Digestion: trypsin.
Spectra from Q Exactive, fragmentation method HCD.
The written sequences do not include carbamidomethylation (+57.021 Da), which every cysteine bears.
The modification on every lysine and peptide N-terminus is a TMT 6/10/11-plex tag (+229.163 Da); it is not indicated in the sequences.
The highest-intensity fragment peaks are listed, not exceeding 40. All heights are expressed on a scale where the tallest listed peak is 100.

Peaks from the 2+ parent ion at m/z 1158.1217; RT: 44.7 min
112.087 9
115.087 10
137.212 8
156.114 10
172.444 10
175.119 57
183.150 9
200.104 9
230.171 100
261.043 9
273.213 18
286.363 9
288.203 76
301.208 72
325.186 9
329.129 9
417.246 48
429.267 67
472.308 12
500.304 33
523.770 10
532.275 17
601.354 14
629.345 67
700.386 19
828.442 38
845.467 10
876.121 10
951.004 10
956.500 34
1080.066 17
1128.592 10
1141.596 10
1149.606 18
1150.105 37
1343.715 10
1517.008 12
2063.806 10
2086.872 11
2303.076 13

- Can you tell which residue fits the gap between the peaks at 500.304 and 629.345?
  The distance between the peaks is 129.041, which fits the residue mass of glutamate (E), 129.043.

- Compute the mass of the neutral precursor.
  It comes to 2314.229 Da, via (m/z − 1.00728) × 2.

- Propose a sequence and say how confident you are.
  AQAEAQQPVFNTLRDELR [almost certain, 99%]

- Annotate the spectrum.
  112.087: immonium R-NH3, 175.119: y1, 200.104: int QA, 230.171: intact tag, 273.213: a1, 288.203: y2, 301.208: b1, 325.186: int QPV, 417.246: y3, 429.267: b2, 472.308: a3, 500.304: b3, 532.275: y4, 601.354: a4, 629.345: b4, 700.386: b5, 828.442: b6, 956.500: b7, 1149.606: parent-NH3 2+, 1150.105: parent-NH3 2+ isotope

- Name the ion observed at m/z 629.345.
  It is b4 at m/z 629.345: the first 4 residues (AQAE), charge 1+.

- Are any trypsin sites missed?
  Number missed: 1, directly after R14.

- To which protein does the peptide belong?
  Plectin (Plec, Q9QXS1), residues 1282 to 1299.

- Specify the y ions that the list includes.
  y1, y2, y3 and y4.